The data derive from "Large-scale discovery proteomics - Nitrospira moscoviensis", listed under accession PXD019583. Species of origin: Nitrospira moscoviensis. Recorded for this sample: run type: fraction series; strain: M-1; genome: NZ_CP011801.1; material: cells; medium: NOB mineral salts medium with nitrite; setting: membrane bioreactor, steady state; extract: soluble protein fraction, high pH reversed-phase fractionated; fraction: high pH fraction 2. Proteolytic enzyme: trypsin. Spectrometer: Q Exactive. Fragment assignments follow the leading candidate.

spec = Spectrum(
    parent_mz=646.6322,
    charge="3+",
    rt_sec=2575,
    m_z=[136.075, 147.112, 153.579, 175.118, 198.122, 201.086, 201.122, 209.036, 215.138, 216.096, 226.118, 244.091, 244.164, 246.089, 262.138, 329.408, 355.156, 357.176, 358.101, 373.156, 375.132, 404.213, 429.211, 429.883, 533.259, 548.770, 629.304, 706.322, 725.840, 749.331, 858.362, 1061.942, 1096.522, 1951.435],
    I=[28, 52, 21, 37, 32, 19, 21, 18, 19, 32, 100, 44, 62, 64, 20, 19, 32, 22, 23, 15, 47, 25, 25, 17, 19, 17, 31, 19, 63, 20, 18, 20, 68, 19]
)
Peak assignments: 147.112 = y1 | 262.138 = y2 | 404.213 = y4 | 533.259 = y5 | 749.331 = y7 | 1096.522 = y10 | 548.770 = y10^2 | 725.840 = y13^2 | 246.089 = b2 | 375.132 = b3 | 358.101 = b3-NH3 | 357.176 = NEL internal
Candidate: MNELPQEPLHTDEAADK
Conf.: very strong
PTMs: none
Share of listed intensity explained: 40%
Bond coverage: 9 of 16
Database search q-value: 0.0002
Protein match: Uncharacterized protein (NITMOv2_3355, A0A0K2GGJ7)
Position in protein: 1-17
Species: Nitrospira moscoviensis
Neutral mass: 1936.875 Da
Stretches of unproven order: M1-N2, P5-E7, P8-H10, T11-D12